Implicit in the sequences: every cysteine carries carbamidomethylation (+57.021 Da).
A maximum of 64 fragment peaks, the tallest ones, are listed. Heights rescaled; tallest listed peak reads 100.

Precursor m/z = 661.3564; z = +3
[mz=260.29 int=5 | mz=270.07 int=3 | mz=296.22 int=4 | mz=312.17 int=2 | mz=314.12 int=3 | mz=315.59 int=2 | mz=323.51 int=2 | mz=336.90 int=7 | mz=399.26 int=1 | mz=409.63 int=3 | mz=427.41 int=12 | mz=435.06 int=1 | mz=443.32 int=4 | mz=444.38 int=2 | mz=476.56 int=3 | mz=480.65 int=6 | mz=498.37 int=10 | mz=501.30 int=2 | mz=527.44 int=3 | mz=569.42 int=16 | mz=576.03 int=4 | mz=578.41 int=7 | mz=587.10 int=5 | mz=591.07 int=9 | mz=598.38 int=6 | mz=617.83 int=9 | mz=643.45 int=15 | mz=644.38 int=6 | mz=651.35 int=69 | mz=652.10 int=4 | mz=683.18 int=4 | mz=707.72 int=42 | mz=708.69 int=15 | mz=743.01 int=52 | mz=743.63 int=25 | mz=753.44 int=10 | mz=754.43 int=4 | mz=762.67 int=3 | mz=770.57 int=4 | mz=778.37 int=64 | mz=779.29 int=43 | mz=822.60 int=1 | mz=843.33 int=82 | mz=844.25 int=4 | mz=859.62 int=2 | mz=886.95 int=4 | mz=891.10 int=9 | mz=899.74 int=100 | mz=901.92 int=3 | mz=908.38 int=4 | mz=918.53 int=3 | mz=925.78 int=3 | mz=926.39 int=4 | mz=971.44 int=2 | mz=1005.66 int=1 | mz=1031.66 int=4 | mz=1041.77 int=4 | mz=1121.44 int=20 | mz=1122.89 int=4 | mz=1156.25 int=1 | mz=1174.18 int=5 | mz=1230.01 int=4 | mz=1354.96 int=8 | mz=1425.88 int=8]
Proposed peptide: [+26.0157]-ASLEAAIADAEQRGELAIK - good
Modified residues: an acetaldehyde adduct on the N-terminus
Monoisotopic mass: 1981.0480 Da
Share of listed intensity explained: 52%
Bond coverage: 8 of 18
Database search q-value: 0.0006
Source protein: Keratin, type II cytoskeletal 8 (KRT8, P05787)
Order taken from the database: A1-S2, I7-A8, D9-A17
Fragment annotation:
* 260.29 = y_2
* 707.72 = y_13²⁺
* 743.01 = y_14²⁺
* 778.37 = y_15²⁺
* 843.33 = y_16²⁺
* 899.74 = y_17²⁺
* 498.37 = b_5
* 569.42 = b_6
* 753.44 = b_8
* 918.53 = b_18²⁺
* 427.41 = b_4 or y_4-NH3
* 754.43 = b_8 iso1

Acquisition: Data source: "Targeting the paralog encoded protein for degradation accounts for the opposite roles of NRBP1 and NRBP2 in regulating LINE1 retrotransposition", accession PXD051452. Sample origin: Homo sapiens. CHAPS lysis, anti-NRBP1/2 or IgG immunoprecipitation on Protein G Dynabeads, 4–12% Bis-Tris gel, in-gel trypsin digestion; nanoLC C18 on LTQ Orbitrap XL (TOP5) or Orbitrap Elite (TOP25), data-dependent acquisition. Experimental condition: strain: MCF-7; material: cells; extract: immunoprecipitate, in-gel trypsin digest. Digestion enzyme: trypsin. Fragment tolerance: 0.5 m/z.